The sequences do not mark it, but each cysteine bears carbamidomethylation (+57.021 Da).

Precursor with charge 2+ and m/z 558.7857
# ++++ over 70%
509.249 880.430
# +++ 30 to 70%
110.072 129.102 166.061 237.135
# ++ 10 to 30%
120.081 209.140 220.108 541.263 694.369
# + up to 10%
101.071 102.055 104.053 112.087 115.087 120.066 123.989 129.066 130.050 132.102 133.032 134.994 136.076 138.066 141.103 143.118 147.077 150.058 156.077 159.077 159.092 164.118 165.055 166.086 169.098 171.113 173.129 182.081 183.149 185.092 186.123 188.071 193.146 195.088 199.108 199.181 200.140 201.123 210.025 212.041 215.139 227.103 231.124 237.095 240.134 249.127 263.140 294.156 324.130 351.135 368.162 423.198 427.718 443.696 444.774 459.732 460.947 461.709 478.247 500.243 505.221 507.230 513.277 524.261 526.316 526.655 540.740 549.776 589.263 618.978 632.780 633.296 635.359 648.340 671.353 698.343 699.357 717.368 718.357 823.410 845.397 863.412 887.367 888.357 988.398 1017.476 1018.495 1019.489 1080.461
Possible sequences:
- VHGEGLRWY | 90%
Bond coverage: 7 of 8
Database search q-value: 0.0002
Species: Homo sapiens
Precursor neutral mass: 1115.557 Da
Peak identities:
mz,ion
102.055,imm. E
110.072,imm. H
112.087,imm. R-NH3
136.076,imm. Y
143.118,GL-CO internal
159.092,imm. W
171.113,GL internal
182.081,y1
195.088,HG internal
209.140,a2
237.135,b2
294.156,b3
324.130,HGE internal
368.162,y2
423.198,b4
459.732,b8-NH3^2+
500.243,y8-H2O^2+
507.230,y3-NH3
509.249,y8^2+
524.261,y3
549.776,prec-H2O^2+
694.369,y5
823.410,y6
863.412,y7-NH3
880.430,y7

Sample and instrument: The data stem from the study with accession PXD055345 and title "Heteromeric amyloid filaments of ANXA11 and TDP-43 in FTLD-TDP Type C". Sample source (organism): Homo sapiens. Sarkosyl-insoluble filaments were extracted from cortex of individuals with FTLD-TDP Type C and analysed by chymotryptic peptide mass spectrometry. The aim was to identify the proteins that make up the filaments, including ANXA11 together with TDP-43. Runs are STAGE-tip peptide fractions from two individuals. Protein digestion was performed with chymotrypsin. Instrument and fragmentation method: Q Exactive Plus, HCD.